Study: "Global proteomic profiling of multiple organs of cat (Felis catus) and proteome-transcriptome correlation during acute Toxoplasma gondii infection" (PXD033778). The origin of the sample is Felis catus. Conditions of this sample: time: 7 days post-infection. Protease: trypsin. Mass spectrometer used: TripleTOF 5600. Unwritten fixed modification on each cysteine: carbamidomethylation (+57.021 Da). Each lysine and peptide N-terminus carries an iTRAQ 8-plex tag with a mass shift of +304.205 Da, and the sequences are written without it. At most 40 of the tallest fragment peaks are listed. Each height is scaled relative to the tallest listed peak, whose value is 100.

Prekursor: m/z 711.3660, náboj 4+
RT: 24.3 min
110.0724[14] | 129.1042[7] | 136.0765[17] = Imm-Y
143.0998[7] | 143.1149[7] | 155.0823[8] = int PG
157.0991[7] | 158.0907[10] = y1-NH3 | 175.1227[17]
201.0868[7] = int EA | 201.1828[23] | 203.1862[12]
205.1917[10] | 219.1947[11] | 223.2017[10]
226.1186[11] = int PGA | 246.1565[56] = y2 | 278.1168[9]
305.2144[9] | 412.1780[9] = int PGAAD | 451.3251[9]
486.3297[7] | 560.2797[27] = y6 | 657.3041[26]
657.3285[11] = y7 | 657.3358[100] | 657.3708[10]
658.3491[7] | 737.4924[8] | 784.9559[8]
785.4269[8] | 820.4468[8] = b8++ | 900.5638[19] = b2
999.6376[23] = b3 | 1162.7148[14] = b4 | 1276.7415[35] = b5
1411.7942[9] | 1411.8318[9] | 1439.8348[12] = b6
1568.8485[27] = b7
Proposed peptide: KYVYNYEAESSSGVPGAADAR, confident
Chemical formula: C111[13C]14H192N32[15N]2O41 | Calculated mass: 2841.4395 Da | Intensity explained: 46% | Bond coverage: 10 of 20 | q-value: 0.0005 | Protein match: Vitellogenin domain-containing protein (APOB, A0ABI7X5H2)